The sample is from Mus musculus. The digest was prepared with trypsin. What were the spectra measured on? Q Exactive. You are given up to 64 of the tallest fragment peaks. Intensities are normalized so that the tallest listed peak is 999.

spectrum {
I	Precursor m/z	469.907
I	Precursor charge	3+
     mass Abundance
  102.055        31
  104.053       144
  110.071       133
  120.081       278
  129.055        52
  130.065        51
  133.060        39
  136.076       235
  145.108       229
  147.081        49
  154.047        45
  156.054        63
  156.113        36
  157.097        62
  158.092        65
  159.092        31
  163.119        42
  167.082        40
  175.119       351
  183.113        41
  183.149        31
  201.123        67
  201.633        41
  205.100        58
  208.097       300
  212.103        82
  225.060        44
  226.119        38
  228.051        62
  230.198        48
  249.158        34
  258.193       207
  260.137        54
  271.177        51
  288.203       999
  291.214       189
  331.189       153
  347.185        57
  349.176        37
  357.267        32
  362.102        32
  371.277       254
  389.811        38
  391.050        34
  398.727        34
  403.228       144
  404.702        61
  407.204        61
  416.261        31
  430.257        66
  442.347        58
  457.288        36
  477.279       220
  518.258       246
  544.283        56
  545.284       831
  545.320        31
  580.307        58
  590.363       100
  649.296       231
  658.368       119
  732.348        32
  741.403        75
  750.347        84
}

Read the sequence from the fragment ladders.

A neutral mass of 1406.699 Da follows from the precursor at m/z 469.907 with charge 3+.

y ladder, starting at 19.018 for water plus a proton, read from the C-terminus:
y1 175.119: +156.101 = R
y2 288.203: +113.084 = L/I
y3 403.228: +115.025 = D
y4 518.258: +115.030 = D
y5 649.296: +131.038 = M
y6 750.347: +101.051 = T
MH+ minus the last y ion: 657.36 = unidentified residues

From a start of one proton (1.007), the b ions read from the N-terminal end:
b1 331.189: +330.182 = W with the terminal +144.10
b2 430.257: +99.068 = V
b3 545.284: +115.027 = D
b4 658.368: +113.084 = L/I

The peptide comes out as [+144.1021]-WVDLTMDDIR, calculated mass 1406.699 Da. These steps cannot tell L from I.

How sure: 0.99
Identified fragments: imm. M (104.05), tag ion (145.11), y1-17 (158.09), imm. W (159.09), y1 (175.12), y2-17 (271.18), y2 (288.20), b1 (331.19), MDD internal (362.10), y3 (403.23), b2 (430.26), y4 (518.26), b3 (545.28), y5 (649.30), b4 (658.37), b5-18 (741.40), y6 (750.35)